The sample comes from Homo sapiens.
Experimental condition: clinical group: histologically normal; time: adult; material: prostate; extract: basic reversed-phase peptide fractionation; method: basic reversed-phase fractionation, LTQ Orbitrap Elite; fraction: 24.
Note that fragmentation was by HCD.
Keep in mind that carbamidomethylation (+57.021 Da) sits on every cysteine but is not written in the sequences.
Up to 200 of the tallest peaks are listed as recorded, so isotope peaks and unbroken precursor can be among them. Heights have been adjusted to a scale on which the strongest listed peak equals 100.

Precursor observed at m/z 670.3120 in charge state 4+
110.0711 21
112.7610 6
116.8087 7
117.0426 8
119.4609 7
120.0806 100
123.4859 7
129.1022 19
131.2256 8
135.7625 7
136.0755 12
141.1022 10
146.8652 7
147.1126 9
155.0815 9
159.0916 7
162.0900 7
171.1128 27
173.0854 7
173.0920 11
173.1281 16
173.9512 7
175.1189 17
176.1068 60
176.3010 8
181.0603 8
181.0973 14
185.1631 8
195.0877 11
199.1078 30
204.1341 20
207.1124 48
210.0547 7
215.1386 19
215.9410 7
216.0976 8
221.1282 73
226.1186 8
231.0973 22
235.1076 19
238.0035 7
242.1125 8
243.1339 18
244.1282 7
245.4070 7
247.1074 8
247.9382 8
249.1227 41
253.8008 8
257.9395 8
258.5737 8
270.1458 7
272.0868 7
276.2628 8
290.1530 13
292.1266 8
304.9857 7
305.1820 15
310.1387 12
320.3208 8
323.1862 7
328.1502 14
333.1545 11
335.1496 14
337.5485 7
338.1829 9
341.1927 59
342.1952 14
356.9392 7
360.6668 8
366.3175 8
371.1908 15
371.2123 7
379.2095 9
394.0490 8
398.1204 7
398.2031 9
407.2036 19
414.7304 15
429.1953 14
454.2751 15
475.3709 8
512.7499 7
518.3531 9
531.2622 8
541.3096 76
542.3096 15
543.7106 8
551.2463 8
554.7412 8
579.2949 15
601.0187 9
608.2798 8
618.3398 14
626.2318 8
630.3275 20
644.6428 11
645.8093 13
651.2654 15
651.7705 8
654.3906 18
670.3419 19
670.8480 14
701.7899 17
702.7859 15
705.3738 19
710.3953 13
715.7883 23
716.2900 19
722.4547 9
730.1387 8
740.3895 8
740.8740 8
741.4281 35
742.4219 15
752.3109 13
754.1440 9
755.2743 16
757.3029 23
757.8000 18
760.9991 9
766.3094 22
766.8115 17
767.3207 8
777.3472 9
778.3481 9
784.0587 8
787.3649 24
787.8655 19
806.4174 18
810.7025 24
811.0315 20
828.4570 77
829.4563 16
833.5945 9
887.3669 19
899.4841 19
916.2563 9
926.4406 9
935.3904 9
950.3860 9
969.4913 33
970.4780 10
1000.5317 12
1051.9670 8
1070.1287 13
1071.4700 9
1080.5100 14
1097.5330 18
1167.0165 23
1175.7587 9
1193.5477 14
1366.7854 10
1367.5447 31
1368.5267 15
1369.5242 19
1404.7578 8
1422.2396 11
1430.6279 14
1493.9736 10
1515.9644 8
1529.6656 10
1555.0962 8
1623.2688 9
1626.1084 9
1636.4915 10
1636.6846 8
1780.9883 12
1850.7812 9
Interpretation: TPTETNKAEQCCEETASSISLHGK (fairly confident)
Modifications: only the fixed ones
Precursor mass error: +8.6 ppm
Cleavages seen: 12 of 23
Organism: Homo sapiens
Order taken from the database: T1-P2, T3-E4, T5-E14
Fragment assignments:
y8: 828.4570
y5: 541.3096
y3: 341.1927
y7: 741.4281
b2: 199.1078
a2: 171.1128
b13-H2O²⁺: 766.3094
immonium H: 110.0711
y2: 204.1341
y1-H2O: 129.1022
y9: 899.4841
y6: 654.3906
b13-H2O²⁺ iso1: 766.8115
b12-H2O²⁺: 701.7899
y8 iso1: 829.4563
y4: 454.2751
y5 iso1: 542.3096
y8²⁺: 414.7304
b4: 429.1953
y3 iso1: 342.1952
PTE internal: 328.1502
b2-H2O: 181.0973
PTE-H2O internal: 310.1387
y10: 1000.5317
b16: 1850.7812
y1: 147.1126
SLH internal: 338.1829
y7²⁺: 371.2123